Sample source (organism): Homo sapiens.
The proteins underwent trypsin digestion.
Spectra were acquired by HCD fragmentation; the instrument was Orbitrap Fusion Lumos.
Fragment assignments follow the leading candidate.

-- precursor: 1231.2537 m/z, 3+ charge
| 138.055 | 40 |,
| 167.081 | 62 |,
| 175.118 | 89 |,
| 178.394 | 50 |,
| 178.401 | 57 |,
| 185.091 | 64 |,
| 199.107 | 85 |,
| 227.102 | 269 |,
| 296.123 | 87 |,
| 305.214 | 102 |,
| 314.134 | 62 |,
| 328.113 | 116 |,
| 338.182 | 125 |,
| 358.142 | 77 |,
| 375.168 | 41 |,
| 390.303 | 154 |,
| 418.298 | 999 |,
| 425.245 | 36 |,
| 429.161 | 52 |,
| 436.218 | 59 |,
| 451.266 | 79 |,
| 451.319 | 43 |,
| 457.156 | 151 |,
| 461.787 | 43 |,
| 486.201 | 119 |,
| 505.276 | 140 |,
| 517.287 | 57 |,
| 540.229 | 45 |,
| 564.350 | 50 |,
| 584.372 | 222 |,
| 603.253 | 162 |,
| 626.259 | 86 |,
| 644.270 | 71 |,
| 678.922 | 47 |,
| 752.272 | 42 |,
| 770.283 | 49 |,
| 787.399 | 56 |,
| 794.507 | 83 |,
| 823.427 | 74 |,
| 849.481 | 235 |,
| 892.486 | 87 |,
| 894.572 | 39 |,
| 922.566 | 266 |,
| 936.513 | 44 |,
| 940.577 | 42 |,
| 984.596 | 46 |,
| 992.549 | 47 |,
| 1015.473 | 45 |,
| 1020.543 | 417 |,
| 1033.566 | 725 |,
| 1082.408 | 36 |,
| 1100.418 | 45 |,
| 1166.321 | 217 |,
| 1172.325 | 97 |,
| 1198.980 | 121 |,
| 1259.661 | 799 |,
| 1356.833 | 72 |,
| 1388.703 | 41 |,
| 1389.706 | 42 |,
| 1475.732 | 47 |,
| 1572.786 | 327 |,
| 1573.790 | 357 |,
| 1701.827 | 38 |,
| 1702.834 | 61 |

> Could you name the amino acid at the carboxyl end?
Arginine [R].

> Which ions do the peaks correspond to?
mz,ion
175.118,y1 +R
338.182,y2 +Y
451.266,y3 +I
564.350,y4 +L
849.481,y7 +PST
425.245,y7^2
936.513,y8 +S
1033.566,y9 +P
517.287,y9^2
1259.661,y11 +PE
1388.703,y12 +E
1475.732,y13 +S
1572.786,y14 +P
1701.827,y15 +E
418.298,b1 +(+304.21)-I
892.486,b5
1020.543,b6 +Q
584.372,b3-H3PO4
794.507,b5-H3PO4
922.566,b6-H3PO4
390.303,a1
992.549,a6
167.081,internal-PS-H2O
185.091,internal-PS
199.107,internal-TP
227.102,internal-PE
296.123,internal-TPD-H2O
314.134,internal-TPD
328.113,internal-PDD
358.142,internal-PEM
429.161,internal-TPDD
457.156,internal-PDDE
486.201,internal-QPEM
540.229,internal-PSEPE
603.253,internal-PS(+79.97)PLQ
644.270,internal-PEMQGT
305.214,intact tag
1389.706,y12 M+1
1573.790,y14 M+1
1702.834,y15 M+1

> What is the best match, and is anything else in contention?
(+304.21)-IPS(+79.97)PLQPEMQGTPDDEPSEPEPSPSTLIYR, confident

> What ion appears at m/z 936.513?
The ion at m/z 936.513 is y8, corresponding to the last 8 residues (SPSTLIYR), charge 1+.